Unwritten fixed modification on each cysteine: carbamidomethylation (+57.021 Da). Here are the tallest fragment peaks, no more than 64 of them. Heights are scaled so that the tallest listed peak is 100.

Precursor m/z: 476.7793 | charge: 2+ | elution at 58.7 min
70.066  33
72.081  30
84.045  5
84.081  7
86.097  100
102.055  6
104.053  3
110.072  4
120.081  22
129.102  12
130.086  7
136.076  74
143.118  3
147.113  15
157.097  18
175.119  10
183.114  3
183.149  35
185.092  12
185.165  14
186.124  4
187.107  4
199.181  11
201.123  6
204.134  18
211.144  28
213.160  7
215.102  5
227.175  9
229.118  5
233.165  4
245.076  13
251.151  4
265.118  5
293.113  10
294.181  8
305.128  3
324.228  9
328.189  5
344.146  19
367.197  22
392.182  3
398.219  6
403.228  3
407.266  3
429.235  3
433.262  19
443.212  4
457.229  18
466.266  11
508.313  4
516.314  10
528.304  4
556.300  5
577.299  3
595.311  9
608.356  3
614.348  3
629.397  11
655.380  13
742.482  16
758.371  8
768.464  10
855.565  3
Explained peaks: 70.07 [imm. P]; 84.08 [imm. K-NH3]; 86.10 [imm. L/I]; 120.08 [imm. F]; 129.10 [y1-H2O]; 130.09 [y1-NH3]; 147.11 [y1]; 157.10 [a2]; 185.09 [b2]; 294.18 [y2]; 407.27 [y3]; 433.26 [y7 2+]; 508.31 [y4]; 655.38 [y5]; 768.46 [y6]
Call: SPLFTLFK (secure)
Error: +1.1 ppm | Share of listed intensity explained: 36% | Backbone bonds with an ion: 7 of 7 | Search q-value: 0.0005 | Taxon: Psylliodes chrysocephalus
Another precursor seems to contribute: LVDEVIYEVYGK [z=3] - 204.13 [y2]; 213.16 [b2]; 328.19 [b3]; 367.20 [y3]; 457.23 [b4]; 466.27 [y4]; 556.30 [b5]; 595.31 [y5]; 758.37 [y6]

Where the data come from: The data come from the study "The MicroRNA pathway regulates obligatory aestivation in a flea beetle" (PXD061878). The sample was taken from Psylliodes chrysocephalus. The sample: material: whole body, adult females (pool of 4). Enzyme: trypsin. Fragmentation: HCD; instrument: Q Exactive.